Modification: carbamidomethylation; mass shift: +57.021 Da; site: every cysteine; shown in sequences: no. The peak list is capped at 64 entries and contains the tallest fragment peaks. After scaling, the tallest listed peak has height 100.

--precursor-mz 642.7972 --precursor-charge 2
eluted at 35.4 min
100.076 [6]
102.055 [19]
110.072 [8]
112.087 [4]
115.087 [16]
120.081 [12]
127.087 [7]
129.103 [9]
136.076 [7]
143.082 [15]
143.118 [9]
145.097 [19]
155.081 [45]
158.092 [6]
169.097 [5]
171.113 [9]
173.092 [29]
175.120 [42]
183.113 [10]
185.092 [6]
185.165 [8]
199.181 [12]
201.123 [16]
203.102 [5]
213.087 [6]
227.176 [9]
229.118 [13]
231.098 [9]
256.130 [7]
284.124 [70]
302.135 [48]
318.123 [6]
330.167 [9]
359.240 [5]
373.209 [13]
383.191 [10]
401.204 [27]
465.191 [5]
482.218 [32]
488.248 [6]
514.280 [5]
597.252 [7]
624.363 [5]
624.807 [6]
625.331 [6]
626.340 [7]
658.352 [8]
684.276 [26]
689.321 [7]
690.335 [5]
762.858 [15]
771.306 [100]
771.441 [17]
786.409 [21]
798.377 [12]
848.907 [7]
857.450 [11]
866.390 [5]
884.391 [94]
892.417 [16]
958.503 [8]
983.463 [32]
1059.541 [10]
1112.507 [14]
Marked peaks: {"102.055": "imm E", "112.087": "imm R-17", "120.081": "imm F", "145.097": "a2", "155.081": "b2-18", "158.092": "y1-17", "173.092": "b2", "175.120": "y1", "183.113": "internal IS-18", "201.123": "internal IS", "203.102": "internal TE-28", "213.087": "internal TE-18", "229.118": "internal EV", "231.098": "internal TE", "284.124": "b3-18", "302.135": "b3", "318.123": "y2-17", "330.167": "internal TEV", "373.209": "a4", "383.191": "b4-18", "401.204": "b4", "465.191": "y3-17", "482.218": "y3", "597.252": "y4", "684.276": "y5", "771.306": "y6", "866.390": "y7-18", "884.391": "y7", "983.463": "y8", "1112.507": "y9"}
ID: ATEVISSDFCR
Match probability: 99%
PTMs: only the fixed ones | Elemental formula: C53H85N15O20S | Monoisotopic mass: 1283.5816 Da | Mass error: -1.4 ppm | Intensity explained: 70% | Backbone bonds with an ion: 8 of 10 | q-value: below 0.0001 | Organism: Frankia alni | Measured neutral mass: 1283.580 Da
Probably co-isolated: ILTTAGASPDALR, charge 2, m/z 643.35; its peaks: b2 227.176, y3 359.240, y6 658.352, y8 786.409, y9 857.450, y10 958.503, y11 1059.541

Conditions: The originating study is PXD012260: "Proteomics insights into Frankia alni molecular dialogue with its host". Sample source (organism): Frankia alni ACN14a. Recorded for this sample: strain: ACN14a. Cleaved with trypsin. Data acquired on Q Exactive.